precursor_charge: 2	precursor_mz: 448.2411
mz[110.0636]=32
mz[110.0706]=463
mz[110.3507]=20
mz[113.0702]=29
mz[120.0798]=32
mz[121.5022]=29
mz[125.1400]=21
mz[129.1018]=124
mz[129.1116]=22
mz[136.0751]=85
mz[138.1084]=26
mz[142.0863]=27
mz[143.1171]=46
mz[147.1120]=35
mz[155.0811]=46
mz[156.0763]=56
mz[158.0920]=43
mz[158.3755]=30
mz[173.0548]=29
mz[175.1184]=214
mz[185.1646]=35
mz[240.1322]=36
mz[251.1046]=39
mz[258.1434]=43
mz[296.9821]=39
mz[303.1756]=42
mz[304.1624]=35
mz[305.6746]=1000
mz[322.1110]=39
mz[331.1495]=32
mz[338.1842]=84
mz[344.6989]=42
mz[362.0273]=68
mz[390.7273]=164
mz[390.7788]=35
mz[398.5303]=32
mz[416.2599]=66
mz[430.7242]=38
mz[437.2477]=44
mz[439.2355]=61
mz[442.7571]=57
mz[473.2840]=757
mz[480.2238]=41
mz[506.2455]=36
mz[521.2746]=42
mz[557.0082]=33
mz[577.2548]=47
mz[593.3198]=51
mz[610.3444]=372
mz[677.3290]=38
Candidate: DGLHGIQR (confidence 99%)
Precursor error: +0.5 ppm | Backbone bonds with an ion: 7 of 7 | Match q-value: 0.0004 | Protein: Laminin subunit alpha-3 (LAMA3, Q16787) | Organism: Homo sapiens | Observed mass: 894.468 Da | Order taken from the database: none
Explained peaks:
| m/z | ion |
|---|---|
| 110.0706 | Imm-H |
| 158.0920 | y1-17 |
| 173.0548 | b2 |
| 175.1184 | y1 |
| 258.1434 | a3 |
| 303.1756 | y2 |
| 305.6746 | y5^2+ |
| 390.7273 | y7^2+ |
| 416.2599 | y3 |
| 439.2355 | precursor-18^2+ |
| 473.2840 | y4 |
| 480.2238 | b5 |
| 593.3198 | y5-17 |
| 610.3444 | y5 |

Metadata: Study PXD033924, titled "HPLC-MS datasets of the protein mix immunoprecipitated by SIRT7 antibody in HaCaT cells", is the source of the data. The sample was taken from Homo sapiens. Sample details: strain: HaCaT; material: keratinocyte cell lysate; medium: DMEM with 10% fetal bovine serum. Digest: trypsin. Spectra from Orbitrap Fusion, fragmentation method HCD.